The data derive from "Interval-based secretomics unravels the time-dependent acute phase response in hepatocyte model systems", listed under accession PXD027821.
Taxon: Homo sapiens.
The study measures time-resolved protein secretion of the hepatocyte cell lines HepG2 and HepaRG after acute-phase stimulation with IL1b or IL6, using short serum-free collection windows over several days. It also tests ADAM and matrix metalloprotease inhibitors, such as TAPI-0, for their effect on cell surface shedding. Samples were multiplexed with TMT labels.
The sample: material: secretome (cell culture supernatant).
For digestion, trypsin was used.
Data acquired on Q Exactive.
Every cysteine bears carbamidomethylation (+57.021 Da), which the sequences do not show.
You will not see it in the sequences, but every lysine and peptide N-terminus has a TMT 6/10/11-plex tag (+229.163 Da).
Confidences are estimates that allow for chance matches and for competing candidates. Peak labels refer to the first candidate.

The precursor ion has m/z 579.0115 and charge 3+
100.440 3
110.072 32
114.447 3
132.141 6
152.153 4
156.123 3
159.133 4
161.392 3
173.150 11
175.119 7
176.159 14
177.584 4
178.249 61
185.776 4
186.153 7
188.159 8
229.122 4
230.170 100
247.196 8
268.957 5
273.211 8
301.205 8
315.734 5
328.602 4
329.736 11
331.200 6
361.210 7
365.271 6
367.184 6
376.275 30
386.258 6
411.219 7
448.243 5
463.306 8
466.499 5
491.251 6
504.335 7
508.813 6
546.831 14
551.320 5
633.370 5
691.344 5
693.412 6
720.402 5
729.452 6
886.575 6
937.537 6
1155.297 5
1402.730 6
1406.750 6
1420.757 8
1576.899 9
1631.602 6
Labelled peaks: 230.170 tag ion, 273.211 a1, 301.205 b1, 329.736 b2^2, 376.275 y1, 504.335 y2, 633.370 y3, 720.402 y4, 886.575 b4
Top hit: AKVEESEQK (90%)
Modifications: only the fixed ones; Calculated mass: 1734.0132 Da; Precursor mass error: -0.3 ppm; Share of listed intensity explained: 34%; Organism: Homo sapiens; Observed mass: 1734.013 Da